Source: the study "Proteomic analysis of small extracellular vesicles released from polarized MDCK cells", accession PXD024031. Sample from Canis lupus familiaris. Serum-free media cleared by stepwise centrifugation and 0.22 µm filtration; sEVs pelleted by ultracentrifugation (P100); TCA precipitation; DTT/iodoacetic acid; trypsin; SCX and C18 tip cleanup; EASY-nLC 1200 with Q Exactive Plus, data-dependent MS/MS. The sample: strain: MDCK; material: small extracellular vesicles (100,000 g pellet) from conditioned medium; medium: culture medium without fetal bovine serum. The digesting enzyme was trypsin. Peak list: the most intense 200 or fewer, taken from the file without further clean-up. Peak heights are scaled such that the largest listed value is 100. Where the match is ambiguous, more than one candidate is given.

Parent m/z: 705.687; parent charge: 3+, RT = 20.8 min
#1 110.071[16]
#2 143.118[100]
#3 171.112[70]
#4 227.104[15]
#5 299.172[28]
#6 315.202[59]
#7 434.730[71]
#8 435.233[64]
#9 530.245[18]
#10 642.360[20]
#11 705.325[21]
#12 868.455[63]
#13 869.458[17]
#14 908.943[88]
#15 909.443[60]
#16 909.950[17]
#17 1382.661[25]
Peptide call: AVQPLSHPSGSGEPEAQQPAK (highly likely)
PTMs: none
Chemical formula: C90H143N27O32
Monoisotopic mass: 2114.0392 Da
Share of listed intensity explained: 95%
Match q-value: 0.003
Peptide ends: one end was not made by the enzyme
Peak annotations: 110.071 imm. H, 143.118 a2, 171.112 b2, 227.104 internal EP, 299.172 b3, 315.202 y3, 434.730 y8^2, 435.233 internal PLSH, 642.360 y6, 868.455 y8, 869.458 y8+i, 908.943 y18^2, 909.443 y18^2+i, 909.950 y18^2+2i, 1382.661 y14